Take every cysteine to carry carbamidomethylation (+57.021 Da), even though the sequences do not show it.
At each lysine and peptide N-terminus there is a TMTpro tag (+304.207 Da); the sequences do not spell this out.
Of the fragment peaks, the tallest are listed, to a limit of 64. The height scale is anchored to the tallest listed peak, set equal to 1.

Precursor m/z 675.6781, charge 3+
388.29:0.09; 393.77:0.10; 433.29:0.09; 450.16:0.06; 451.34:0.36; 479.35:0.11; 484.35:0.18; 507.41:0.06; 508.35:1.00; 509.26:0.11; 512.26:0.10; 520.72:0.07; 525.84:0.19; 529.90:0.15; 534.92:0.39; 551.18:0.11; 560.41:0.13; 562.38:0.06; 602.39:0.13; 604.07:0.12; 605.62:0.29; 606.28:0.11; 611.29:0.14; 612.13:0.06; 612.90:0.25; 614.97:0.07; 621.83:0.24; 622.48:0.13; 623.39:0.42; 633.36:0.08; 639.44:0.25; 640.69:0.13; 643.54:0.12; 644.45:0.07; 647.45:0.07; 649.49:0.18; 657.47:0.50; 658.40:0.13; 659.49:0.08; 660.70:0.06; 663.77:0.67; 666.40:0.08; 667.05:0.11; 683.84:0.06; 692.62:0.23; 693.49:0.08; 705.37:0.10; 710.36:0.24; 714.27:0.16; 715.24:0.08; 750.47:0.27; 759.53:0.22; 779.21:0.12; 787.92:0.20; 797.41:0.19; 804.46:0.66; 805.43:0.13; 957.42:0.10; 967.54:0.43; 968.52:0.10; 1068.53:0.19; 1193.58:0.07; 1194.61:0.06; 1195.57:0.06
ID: QNGTVYTCSSDGK, probability 0.99
Chemical formula: C72[13C]14H139N19[15N]4O30S; Monoisotopic mass: 2024.0130 Da; Error: -0.3 ppm; Bonds covered: 10 of 12; Protein match: General transcription factor 3C polypeptide 4 (GTF3C4, Q9UKN8); Location: 434-446
Assignments: 433.29: b1+, 451.34: y1+, 479.35: y6++, 484.35: b6++, 508.35: y2+, 509.26: y2+ M+1, 520.72: y7-H2O++, 529.90: y7++, 534.92: b7++, 602.39: y8-H2O++, 611.29: y8++, 614.97: b8++, 623.39: y3+, 649.49: b9-H2O++, 705.37: b4+, 710.36: y4+, 750.47: b11-H2O++, 759.53: b11++, 787.92: b12++ or y12-H2O++, 797.41: y5+, 804.46: b5+, 805.43: b5+ M+1, 957.42: y6+, 967.54: b6+, 968.52: b6+ M+1, 1068.53: b7+

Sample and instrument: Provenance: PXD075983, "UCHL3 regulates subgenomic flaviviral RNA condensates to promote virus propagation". Biological source: Homo sapiens. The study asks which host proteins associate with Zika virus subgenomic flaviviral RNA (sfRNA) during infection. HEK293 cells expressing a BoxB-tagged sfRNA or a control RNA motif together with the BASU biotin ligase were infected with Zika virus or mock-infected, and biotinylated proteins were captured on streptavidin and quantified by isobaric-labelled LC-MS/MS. Enzymatic digestion was performed using trypsin. The peptide ions were fragmented by CID; the mass spectrometer was Q Exactive HF. MS2 resolution: low (0.5 m/z tolerance).